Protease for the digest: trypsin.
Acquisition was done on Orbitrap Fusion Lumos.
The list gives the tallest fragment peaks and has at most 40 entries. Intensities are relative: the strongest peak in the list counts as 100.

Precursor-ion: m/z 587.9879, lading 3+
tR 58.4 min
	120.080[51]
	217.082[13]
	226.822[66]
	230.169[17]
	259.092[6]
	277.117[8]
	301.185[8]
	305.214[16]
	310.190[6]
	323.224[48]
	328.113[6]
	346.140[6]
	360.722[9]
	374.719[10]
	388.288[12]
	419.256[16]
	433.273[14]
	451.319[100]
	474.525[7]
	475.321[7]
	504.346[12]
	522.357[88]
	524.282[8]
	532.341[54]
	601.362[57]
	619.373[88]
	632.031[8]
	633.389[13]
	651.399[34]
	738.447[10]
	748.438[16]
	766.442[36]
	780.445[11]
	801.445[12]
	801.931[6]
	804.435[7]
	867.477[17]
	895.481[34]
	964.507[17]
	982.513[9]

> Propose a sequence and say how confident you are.
[+304.2071]-GGISFESEEAK[+304.2071]
Confidence: 0.99

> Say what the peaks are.
120.08: imm(F) | 217.08: ES internal | 259.09: EE internal | 277.12: FE internal | 305.21: intact tag | 419.26: b2+ | 451.32: y1+ | 504.35: a3+ | 522.36: y2+ | 532.34: b3+ | 601.36: b4-H2O+ | 619.37: b4+ | 633.39: y3-H2O+ | 651.40: y3+ | 738.45: a5+ | 748.44: b5-H2O+ | 766.44: b5+ | 780.45: y4+ | 867.48: y5+ | 895.48: b6+ | 964.51: b7-H2O+ | 982.51: b7+

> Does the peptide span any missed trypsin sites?
None were missed.

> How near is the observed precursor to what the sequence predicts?
Theoretical m/z = 587.9887, thus error = -1.3 ppm.

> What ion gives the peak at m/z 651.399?
Ion y3+ is the peak at m/z 651.399: the last 3 residues (EAK), charge 1+.